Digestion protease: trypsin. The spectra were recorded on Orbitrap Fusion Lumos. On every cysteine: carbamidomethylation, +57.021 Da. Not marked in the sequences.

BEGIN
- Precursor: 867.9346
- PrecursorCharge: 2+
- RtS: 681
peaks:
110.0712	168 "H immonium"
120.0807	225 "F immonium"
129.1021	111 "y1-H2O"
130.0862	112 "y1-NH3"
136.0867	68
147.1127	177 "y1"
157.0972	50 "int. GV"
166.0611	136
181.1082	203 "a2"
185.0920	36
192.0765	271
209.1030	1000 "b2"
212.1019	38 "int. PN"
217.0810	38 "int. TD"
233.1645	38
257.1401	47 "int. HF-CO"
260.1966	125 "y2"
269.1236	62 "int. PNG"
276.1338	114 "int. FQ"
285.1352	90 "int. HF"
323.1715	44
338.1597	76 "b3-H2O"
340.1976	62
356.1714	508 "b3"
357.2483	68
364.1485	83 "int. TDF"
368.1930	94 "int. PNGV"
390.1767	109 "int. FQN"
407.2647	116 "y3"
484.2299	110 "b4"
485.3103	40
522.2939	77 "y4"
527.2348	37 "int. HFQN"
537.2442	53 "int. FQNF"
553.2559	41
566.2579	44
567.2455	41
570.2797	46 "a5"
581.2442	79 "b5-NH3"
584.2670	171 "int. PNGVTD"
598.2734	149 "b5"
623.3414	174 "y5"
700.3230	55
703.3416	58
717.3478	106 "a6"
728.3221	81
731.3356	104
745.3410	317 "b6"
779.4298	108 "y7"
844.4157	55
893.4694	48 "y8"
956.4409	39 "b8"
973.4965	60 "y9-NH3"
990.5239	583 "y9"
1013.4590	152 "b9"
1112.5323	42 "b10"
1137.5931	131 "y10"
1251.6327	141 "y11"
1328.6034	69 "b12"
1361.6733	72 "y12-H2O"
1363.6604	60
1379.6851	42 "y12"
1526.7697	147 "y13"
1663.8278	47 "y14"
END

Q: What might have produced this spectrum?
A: AHFQNFPNGVTDFIK 0.99

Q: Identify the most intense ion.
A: What appears at m/z 209.1030 is b2, namely the first 2 residues (AH), charge 1+.

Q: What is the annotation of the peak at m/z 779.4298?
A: The peak at m/z 779.4298 is y7: the last 7 residues (GVTDFIK), charge 1+.

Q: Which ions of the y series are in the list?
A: y1, y2, y3, y4, y5, y7, y8, y9, y10, y11, y12, y13 and y14.

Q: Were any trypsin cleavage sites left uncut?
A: None.